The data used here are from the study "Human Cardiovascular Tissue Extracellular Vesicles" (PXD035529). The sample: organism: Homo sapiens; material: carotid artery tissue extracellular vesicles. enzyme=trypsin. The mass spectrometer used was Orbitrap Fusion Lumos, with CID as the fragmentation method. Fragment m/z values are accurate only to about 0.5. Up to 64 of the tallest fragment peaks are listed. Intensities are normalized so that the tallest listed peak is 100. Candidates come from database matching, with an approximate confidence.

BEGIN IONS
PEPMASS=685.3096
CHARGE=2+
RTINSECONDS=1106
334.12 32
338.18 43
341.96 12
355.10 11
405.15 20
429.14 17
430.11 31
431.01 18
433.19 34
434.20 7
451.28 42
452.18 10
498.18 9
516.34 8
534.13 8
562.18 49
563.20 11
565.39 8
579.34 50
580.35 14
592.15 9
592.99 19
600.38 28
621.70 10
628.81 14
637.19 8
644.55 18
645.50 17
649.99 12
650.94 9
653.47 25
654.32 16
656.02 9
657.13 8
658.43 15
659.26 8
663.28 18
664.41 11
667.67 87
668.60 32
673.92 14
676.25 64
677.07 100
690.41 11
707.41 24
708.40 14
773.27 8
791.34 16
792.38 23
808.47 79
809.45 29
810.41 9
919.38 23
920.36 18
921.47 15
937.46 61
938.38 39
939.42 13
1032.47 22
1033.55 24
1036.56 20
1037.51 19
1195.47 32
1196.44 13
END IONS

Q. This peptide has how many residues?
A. Its length is 11 residues.

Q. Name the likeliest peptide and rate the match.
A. ADM[Oxidation]VETQQLM[Dioxidation]R (prob. 90%)

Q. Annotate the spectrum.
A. 808.47 -> y6 | 676.25 -> prec-H2O++ | 937.46 -> y7 | 579.34 -> y4 | 562.18 -> b5 | 338.18 -> y2 | 451.28 -> y3 | 938.38 -> y7 isotope | 433.19 -> b4 | 1195.47 -> b10 | 334.12 -> b3 | 809.45 -> y6 isotope | 707.41 -> y5 | 919.38 -> b8 | 1032.47 -> b9 | 1036.56 -> y8 | 405.15 -> a4 | 663.28 -> b6 | 920.36 -> b8 isotope | 791.34 -> b7 | 708.40 -> y5 isotope | 580.35 -> y4 isotope | 1196.44 -> b10 isotope | 649.99 -> y10++ | 563.20 -> b5 isotope | 452.18 -> y3 isotope | 773.27 -> b7-H2O | 534.13 -> a5

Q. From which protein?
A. EH domain-containing protein 2 (EHD2, Q9NZN4, Homo sapiens), residues 221 to 231.